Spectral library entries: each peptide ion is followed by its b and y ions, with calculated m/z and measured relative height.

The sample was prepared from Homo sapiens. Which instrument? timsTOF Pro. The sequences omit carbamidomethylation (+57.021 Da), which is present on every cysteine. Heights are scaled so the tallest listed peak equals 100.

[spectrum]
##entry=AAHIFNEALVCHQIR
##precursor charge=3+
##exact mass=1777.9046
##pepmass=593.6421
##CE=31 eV
280.1404 51.1 [b3+]
357.1792 45.9 [y5++]
392.1928 14.8 [b7++]
393.2245 27.4 [b4+]
406.7134 20.0 [y6++]
416.2616 20.0 [y3+]
463.2555 17.8 [y7++]
498.7740 18.0 [y8++]
540.2929 12.3 [b5+]
553.3205 65.2 [y4+]
620.3168 18.8 [y10++]
654.3358 26.4 [b6+]
693.8510 39.0 [y11++]
713.3511 100.0 [y5+]
750.3930 18.5 [y12++]
783.3784 25.4 [b7+]
812.4196 34.1 [y6+]
818.9225 14.8 [y13++]
854.4155 32.1 [b8+]
854.4410 5.2 [y14++]
925.5037 21.5 [y7+]
967.4996 22.5 [b9+]
996.5408 15.8 [y8+]
1066.5680 11.9 [b10+]
1125.5834 10.6 [y9+]
1239.6262 10.4 [y10+]
1386.6947 7.4 [y11+]

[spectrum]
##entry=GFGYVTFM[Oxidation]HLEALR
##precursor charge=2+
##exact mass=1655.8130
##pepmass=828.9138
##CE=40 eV
205.0972 46.4 [b2+]
262.1186 48.5 [b3+]
288.2030 46.4 [y2+]
359.2401 25.1 [y3+]
425.1819 51.5 [b4+]
488.2827 48.9 [y4+]
524.2504 32.8 [b5+]
601.3668 53.6 [y5+]
625.2980 28.1 [b6+]
738.4257 100.0 [y6+]
772.3665 19.6 [b7+]
885.4611 17.0 [y7+]
919.4019 12.8 [b8+]
1032.5295 9.4 [y8+]
1056.4608 16.2 [b9+]
1133.5771 33.2 [y9+]
1169.5448 9.4 [b10+]
1232.6456 23.4 [y10+]
1298.5874 24.3 [b11+]
1452.7303 9.4 [y12+]

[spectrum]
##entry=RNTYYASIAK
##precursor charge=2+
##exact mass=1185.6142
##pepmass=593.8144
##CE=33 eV
271.1513 20.3 [b2+]
331.2340 22.1 [y3+]
372.1990 14.5 [b3+]
418.2660 15.9 [y4+]
489.3031 27.2 [y5+]
535.2623 42.4 [b4+]
652.3665 20.7 [y6+]
698.3256 52.4 [b5+]
769.3628 29.7 [b6+]
856.3948 100.0 [b7+]
969.4789 9.7 [b8+]
1040.5160 9.7 [b9+]

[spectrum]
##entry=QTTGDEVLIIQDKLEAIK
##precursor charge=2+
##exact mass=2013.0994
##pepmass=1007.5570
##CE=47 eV
331.2340 96.8 [y3+]
460.2766 24.2 [y4+]
503.2096 71.6 [b5+]
573.3607 27.4 [y5+]
632.2522 28.4 [b6+]
701.4556 41.1 [y6+]
731.3206 77.9 [b7+]
816.4825 42.1 [y7+]
844.4047 100.0 [b8+]
944.5411 47.4 [y8+]
957.4888 23.2 [b9+]
1057.6252 65.3 [y9+]
1070.5729 32.6 [b10+]
1170.7092 48.4 [y10+]
1198.6313 46.3 [b11+]
1283.7933 24.2 [y11+]
1313.6583 24.2 [b12+]
1382.8617 30.5 [y12+]

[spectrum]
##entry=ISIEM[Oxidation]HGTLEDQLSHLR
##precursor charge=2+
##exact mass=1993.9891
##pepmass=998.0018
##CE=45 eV
425.2619 13.1 [y3+]
443.2500 27.1 [b4+]
512.2939 12.3 [y4+]
590.2854 14.8 [b5+]
625.3780 11.1 [y5+]
727.3444 24.2 [b6+]
753.4366 25.8 [y6+]
784.3658 15.2 [b7+]
868.4636 10.7 [y7+]
997.5062 25.0 [y8+]
998.4976 100.0 [b9+]
1110.5902 31.2 [y9+]
1127.5402 12.3 [b10+]
1268.6593 21.3 [y11+]

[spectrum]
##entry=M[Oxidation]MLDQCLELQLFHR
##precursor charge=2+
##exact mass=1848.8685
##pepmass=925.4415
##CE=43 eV
279.0832 72.8 [b2+]
312.1779 100.0 [y2+]
392.1672 52.0 [b3+]
459.2463 46.4 [y3+]
507.1942 24.0 [b4+]
572.3303 40.0 [y4+]
635.2527 68.0 [b5+]
700.3889 72.8 [y5+]
795.2834 51.2 [b6+]
813.4730 49.6 [y6+]
908.3674 36.0 [b7+]
942.5156 63.2 [y7+]
1037.4100 8.0 [b8+]
1055.5996 10.4 [y8+]
1150.4941 8.0 [b9+]
1215.6302 44.0 [y9+]
1278.5527 52.8 [b10+]
1343.6888 52.8 [y10+]
1458.7158 31.2 [y11+]

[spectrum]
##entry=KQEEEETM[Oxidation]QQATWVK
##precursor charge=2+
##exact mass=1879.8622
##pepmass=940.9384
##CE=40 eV
386.2034 45.0 [b3+]
432.2605 36.4 [y3+]
515.2460 100.0 [b4+]
533.3082 19.3 [y4+]
604.3453 17.1 [y5+]
644.2886 38.6 [b5+]
732.4039 49.3 [y6+]
773.3312 43.6 [b6+]
860.4625 7.1 [y7+]
874.3788 44.3 [b7+]
1108.5455 26.4 [y9+]
1149.4729 28.6 [b9+]
1237.5881 19.3 [y10+]
1277.5314 15.0 [b10+]
1348.5685 25.0 [b11+]
1449.6162 28.6 [b12+]

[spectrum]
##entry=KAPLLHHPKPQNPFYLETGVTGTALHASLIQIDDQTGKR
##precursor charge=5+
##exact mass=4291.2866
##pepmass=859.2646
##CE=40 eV
352.6879 61.5 [y6++]
360.2354 99.1 [y3+]
399.2427 98.3 [b7++]
410.2014 35.9 [y7++]
461.2831 59.0 [y4+]
466.7434 54.7 [y8++]
511.8165 36.7 [b9++]
523.3602 46.1 [b5+]
530.7727 47.0 [y9++]
560.3429 23.9 [b10++]
587.3148 41.0 [y10++]
589.3416 59.0 [y5+]
624.3722 23.1 [b11++]
660.4191 41.0 [b6+]
681.3937 66.7 [b12++]
687.3728 90.6 [y12++]
704.3686 9.4 [y6+]
722.8914 58.1 [y13++]
791.4208 35.9 [y14++]
797.4781 33.3 [b7+]
803.4543 52.1 [b14++]
819.3955 70.9 [y7+]
883.4814 42.7 [y16++]
884.9859 40.2 [b15++]
894.5308 56.4 [b8+]
932.4796 63.2 [y8+]
934.0052 54.7 [y17++]
941.5280 45.3 [b16++]
962.5160 62.4 [y18++]
1006.0493 64.1 [b17++]
1013.0398 100.0 [y19++]
1022.6258 21.4 [b9+]
1060.5382 32.5 [y9+]
1062.5740 63.2 [y20++]
1085.0839 48.7 [b19++]
1091.0847 59.0 [y21++]
1134.6180 47.9 [b20++]
1141.6086 42.7 [y22++]
1173.6222 17.1 [y10+]
1206.1299 75.2 [y23++]
1262.6719 62.4 [y24++]
1286.7063 18.8 [y11+]
1344.2036 30.8 [y25++]
1356.2371 47.9 [b25++]
1373.7383 41.9 [y12+]

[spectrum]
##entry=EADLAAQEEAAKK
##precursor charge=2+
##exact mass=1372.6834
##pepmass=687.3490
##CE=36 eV
275.2078 48.8 [y2+]
316.1139 82.7 [b3+]
346.2449 26.4 [y3+]
417.2820 100.0 [y4+]
429.1980 51.2 [b4+]
500.2351 21.5 [b5+]
546.3246 8.3 [y5+]
571.2722 43.8 [b6+]
675.3672 17.4 [y6+]
803.4258 52.1 [y7+]
874.4629 97.5 [y8+]
945.5000 49.6 [y9+]
1058.5841 47.1 [y10+]
1099.4902 39.7 [b11+]
1173.6110 22.3 [y11+]
1227.5852 9.1 [b12+]

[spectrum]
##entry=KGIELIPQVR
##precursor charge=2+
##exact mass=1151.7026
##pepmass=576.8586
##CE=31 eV
299.2078 76.5 [b3+]
428.2504 85.3 [b4+]
499.2987 100.0 [y4+]
541.3344 72.6 [b5+]
612.3828 50.0 [y5+]
654.4185 54.9 [b6+]
725.4669 67.6 [y6+]
854.5094 70.6 [y7+]
879.5298 34.3 [b8+]
967.5935 33.3 [y8+]
1024.6150 53.9 [y9+]

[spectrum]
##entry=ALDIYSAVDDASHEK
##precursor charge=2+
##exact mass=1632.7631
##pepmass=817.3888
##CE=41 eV
300.1554 100.0 [b3+]
413.2143 21.9 [y3+]
413.2395 34.1 [b4+]
500.2463 19.9 [y4+]
571.2834 25.5 [y5+]
576.3028 14.4 [b5+]
663.3348 25.2 [b6+]
686.3104 29.1 [y6+]
734.3719 12.5 [b7+]
801.3373 44.3 [y7+]
833.4404 11.4 [b8+]
900.4058 33.0 [y8+]
971.4429 20.5 [y9+]
1058.4749 42.1 [y10+]
1221.5382 15.0 [y11+]
1221.5634 8.0 [b12+]
1334.6223 3.6 [y12+]
1358.6223 9.7 [b13+]
1449.6492 8.3 [y13+]

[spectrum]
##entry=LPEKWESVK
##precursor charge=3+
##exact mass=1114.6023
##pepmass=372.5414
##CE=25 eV
333.2133 100.0 [y3+]
392.2054 53.5 [b6++]
462.2558 51.5 [y4+]
501.7664 56.4 [y8++]
648.3351 69.3 [y5+]
776.4301 13.9 [y6+]
905.4727 34.6 [y7+]

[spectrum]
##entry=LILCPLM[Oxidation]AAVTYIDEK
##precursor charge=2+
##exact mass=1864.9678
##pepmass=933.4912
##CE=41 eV
227.1754 35.8 [b2+]
276.1554 31.3 [y2+]
340.2595 67.9 [b3+]
391.1823 52.2 [y3+]
500.2901 100.0 [b4+]
504.2664 58.2 [y4+]
597.3429 42.5 [b5+]
667.3297 45.5 [y5+]
710.4269 36.6 [b6+]
768.3774 37.3 [y6+]
857.4623 22.4 [b7+]
867.4458 65.7 [y7+]
928.4995 27.6 [b8+]
938.4829 40.3 [y8+]
999.5366 17.2 [b9+]
1009.5201 42.5 [y9+]
1098.6050 17.9 [b10+]
1156.5554 16.4 [y10+]
1199.6527 33.6 [b11+]
1269.6395 40.3 [y11+]
1366.6923 38.1 [y12+]